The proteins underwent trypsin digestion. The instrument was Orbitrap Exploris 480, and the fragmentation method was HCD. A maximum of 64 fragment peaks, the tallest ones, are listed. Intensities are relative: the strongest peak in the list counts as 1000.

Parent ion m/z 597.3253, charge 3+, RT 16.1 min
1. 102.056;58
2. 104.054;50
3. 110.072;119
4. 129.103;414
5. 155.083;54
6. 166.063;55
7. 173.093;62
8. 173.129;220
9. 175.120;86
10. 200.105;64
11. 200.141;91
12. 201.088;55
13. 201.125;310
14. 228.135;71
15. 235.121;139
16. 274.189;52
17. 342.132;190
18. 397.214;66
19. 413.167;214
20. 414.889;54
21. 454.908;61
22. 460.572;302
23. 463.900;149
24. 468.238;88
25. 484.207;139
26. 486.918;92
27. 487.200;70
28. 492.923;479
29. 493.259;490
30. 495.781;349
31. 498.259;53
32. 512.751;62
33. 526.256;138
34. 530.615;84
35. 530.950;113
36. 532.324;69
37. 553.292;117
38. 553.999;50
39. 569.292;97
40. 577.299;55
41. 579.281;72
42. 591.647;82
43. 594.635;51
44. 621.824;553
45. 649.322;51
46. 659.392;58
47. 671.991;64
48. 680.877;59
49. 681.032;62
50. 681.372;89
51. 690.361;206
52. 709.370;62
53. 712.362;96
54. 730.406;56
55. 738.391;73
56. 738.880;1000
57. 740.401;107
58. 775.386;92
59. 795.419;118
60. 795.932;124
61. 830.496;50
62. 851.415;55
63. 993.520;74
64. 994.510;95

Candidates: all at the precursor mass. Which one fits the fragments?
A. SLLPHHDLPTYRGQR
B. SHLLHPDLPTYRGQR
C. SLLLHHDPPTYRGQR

Answer: A, SLLPHHDLPTYRGQR.

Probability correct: 99%
Annotation: 110.07 (H immonium); 173.13 (a2); 175.12 (y1); 201.13 (b2); 492.92 (y12 3+); 493.26 (y12 3+ 13C); 495.78 (y8 2+); 530.62 (y13 3+); 530.95 (y13 3+ 13C); 553.29 (y9 2+); 591.65 (prec-NH3 3+); 621.82 (y10 2+); 690.36 (y11 2+); 738.88 (y12 2+); 795.42 (y13 2+)